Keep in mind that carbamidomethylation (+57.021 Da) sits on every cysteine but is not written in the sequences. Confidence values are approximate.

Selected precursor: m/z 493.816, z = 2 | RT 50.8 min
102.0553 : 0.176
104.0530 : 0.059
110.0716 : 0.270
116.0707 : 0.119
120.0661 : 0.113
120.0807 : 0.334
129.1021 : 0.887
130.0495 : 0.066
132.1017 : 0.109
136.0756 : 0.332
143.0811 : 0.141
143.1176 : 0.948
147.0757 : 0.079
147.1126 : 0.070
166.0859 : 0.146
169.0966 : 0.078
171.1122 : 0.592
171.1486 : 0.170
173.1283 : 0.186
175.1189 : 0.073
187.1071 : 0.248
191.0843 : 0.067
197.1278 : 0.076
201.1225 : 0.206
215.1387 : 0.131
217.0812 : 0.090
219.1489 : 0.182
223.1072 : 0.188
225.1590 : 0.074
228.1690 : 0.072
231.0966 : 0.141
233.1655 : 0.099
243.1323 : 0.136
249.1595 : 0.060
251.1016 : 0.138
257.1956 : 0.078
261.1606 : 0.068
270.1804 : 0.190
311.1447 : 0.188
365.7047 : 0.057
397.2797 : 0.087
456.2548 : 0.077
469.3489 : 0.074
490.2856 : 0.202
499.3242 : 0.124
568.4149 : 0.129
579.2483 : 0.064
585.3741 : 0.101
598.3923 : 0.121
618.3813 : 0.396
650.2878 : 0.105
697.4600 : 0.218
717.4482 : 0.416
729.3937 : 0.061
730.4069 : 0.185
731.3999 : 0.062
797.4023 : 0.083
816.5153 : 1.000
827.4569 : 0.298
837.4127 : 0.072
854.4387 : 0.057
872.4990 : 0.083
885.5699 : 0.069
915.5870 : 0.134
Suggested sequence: AVVVKKIET 99%
Intensity explained: 39%
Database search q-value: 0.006
Protein: Keratin, type II cytoskeletal 8 (Krt8, P11679)
Protein's organism: Mus musculus
Precursor neutral mass: 985.617 Da
Peak identities: y1 = 120.0661, y4 = 490.2856, y5 = 618.3813, y6 = 717.4482, y7 = 816.5153, y8 = 915.5870, b2 = 171.1122, b3 = 270.1804, y1-H2O = 102.0553, y2-H2O = 231.0966, a2 = 143.1176, VKKI internal = 469.3489, KKIE internal = 499.3242

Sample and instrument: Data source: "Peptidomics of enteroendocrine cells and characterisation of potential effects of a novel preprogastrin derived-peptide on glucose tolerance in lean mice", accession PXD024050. The origin of the sample is Mus musculus. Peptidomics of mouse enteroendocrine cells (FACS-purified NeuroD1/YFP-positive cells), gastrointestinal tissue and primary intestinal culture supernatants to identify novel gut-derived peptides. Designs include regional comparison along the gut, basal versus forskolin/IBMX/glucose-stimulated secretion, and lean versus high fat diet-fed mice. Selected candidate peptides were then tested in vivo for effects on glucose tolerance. There was no protease digestion in this experiment. Acquisition instrument: Q Exactive.